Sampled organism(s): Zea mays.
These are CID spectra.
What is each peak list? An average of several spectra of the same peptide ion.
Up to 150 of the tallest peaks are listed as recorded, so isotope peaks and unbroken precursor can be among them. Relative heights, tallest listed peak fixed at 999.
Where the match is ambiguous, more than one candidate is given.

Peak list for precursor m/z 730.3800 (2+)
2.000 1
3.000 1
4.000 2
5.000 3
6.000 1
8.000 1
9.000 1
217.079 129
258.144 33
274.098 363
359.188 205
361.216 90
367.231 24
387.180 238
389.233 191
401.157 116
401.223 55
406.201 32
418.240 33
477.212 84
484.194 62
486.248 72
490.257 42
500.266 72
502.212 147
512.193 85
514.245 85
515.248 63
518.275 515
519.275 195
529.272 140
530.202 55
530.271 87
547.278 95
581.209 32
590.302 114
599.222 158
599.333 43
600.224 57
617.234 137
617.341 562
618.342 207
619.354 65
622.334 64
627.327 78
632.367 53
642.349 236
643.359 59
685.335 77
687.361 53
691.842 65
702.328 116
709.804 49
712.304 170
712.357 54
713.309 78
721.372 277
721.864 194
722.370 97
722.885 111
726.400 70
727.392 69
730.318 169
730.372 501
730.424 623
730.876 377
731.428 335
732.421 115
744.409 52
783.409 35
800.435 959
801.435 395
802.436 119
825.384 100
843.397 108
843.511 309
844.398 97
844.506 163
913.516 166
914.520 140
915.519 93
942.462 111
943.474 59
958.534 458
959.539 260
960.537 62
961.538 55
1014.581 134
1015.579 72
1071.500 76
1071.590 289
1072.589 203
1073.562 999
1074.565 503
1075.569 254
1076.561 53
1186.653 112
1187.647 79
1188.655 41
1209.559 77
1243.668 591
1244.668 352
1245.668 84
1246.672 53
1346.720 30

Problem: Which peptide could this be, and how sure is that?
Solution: SEGLDDLLVELEK (99%)

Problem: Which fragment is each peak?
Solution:
217.079  b_2
258.144  y_2-H2O
274.098  b_3
359.188  a_4
387.180  b_4
389.233  y_3
401.157  internal GLDD
484.194  b_5-H2O
500.266  y_4-H2O
502.212  b_5
518.275  y_4
519.275  y_4 13C
599.222  b_6-H2O
599.333  y_5-H2O
600.224  b_6-H2O 13C
617.234  b_6
617.341  y_5
618.342  y_5 13C
619.354  y_5 13C2
622.334  y_11²⁺
712.304  b_7-H2O
713.309  b_7-H2O 13C
721.372  parent-H2O²⁺
721.864  parent-NH3²⁺
722.370  parent-NH3²⁺ 13C
730.372  parent²⁺
730.876  parent²⁺ 13C
825.384  b_8-H2O
843.397  b_8
843.511  y_7
844.398  b_8 13C
844.506  y_7 13C
942.462  b_9
943.474  b_9 13C
958.534  y_8
959.539  y_8 13C
960.537  y_8 13C2
961.538  y_8 13C3
1071.500  b_10
1073.562  y_9
1074.565  y_9 13C
1075.569  y_9 13C2
1076.561  y_9 13C3
1186.653  y_10
1187.647  y_10 13C
1188.655  y_10 13C2
1243.668  y_11
1244.668  y_11 13C
1245.668  y_11 13C2
1246.672  y_11 13C3

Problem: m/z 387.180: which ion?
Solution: It is b_4 at m/z 387.180: the first 4 residues (SEGL), charge 1+.